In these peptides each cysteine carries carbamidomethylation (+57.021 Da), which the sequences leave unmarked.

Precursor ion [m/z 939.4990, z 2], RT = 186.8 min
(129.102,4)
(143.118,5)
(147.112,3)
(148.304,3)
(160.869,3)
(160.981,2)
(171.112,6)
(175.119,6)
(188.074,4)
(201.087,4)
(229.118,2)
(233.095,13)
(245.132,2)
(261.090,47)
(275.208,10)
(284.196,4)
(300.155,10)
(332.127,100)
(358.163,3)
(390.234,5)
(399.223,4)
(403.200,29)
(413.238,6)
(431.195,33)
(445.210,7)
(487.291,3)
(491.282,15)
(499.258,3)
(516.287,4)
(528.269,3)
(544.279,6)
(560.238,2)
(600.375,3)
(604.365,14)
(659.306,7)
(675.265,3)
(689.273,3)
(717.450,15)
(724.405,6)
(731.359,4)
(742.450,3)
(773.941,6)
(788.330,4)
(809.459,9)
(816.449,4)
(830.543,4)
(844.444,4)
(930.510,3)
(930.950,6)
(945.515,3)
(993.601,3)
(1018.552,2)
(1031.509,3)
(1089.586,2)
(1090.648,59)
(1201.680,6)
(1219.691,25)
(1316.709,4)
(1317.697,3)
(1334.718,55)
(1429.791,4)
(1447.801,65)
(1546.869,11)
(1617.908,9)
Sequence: MEAVLDEPYILLTDKK, high, 99%
Calculated monoisotopic mass: 1876.9856 Da | Explained intensity: 88% | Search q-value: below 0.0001 | Residues whose order the peaks leave open: M1-E2, Y9-I10
Labelled peaks: 129.102 = y1-H2O; 143.118 = internal AV-CO; 147.112 = y1; 171.112 = internal AV; 201.087 = internal EA; 229.118 = internal LD; 233.095 = a2; 261.090 = b2; 275.208 = y2; 284.196 = internal AVL; 300.155 = internal EAV; 332.127 = b3; 358.163 = internal LDE; 390.234 = y3; 399.223 = internal AVLD; 403.200 = a4; 413.238 = internal EAVL; 431.195 = b4; 487.291 = internal PYIL; 491.282 = y4; 516.287 = a5; 544.279 = b5; 600.375 = internal PYILL; 604.365 = y5; 659.306 = b6; 717.450 = y6; 724.405 = y12^2; 773.941 = y13^2; 809.459 = y14^2; 993.601 = y8; 1090.648 = y9; 1201.680 = y10-H2O; 1219.691 = y10; 1316.709 = y11-H2O; 1317.697 = y11-NH3; 1334.718 = y11; 1429.791 = y12-H2O; 1447.801 = y12; 1546.869 = y13; 1617.908 = y14

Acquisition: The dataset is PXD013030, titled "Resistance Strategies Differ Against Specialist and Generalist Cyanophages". Digested with trypsin. Fragment spectra were generated by HCD and measured on Q Exactive.